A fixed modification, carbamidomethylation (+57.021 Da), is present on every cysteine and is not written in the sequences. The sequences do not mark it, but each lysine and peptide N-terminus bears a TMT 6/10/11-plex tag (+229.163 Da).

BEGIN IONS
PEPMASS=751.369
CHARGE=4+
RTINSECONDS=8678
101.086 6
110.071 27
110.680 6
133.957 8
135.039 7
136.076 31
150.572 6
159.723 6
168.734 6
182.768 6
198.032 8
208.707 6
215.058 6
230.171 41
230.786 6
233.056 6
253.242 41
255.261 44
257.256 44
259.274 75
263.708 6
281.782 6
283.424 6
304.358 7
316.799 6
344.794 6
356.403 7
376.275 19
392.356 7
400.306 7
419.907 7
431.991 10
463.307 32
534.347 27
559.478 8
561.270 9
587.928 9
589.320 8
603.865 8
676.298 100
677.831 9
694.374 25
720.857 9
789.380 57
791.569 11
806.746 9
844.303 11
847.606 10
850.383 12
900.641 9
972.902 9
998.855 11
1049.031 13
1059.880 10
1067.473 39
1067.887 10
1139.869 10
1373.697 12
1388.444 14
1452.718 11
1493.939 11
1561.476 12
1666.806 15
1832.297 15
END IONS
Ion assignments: b4 at 676.298, b5 at 789.380, cleaved tag at 230.171, b7 at 1067.473, y2 at 463.307, immonium Y at 136.076, y3 at 534.347, immonium H at 110.071, y4 at 694.374, y1 at 376.275, b3 at 561.270
Possible identities:
1. ESDDIYDMCKVEHDLCASK 90%
PTMs: only the fixed ones
Formula: C118[13C]12H207N28[15N]3O43S3
Theoretical neutral mass: 3001.4440 Da
Taxon: Mytilus galloprovincialis
Neutral mass: 3001.447 Da
Residues the ladder does not order: E1-D3, Y6-D7, M8-L15

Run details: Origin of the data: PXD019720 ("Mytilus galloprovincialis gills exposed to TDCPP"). The analysed material came from Mytilus galloprovincialis. Sample conditions: run type: fraction series; material: gills; mixed conditions: control, solvent control (acetone) and TDCPP 10 µg/L at 7 and 28 days; extract: high pH reversed-phase peptide fraction; fraction: fraction 3. The digestion used trypsin. Data acquired on LTQ Orbitrap Elite.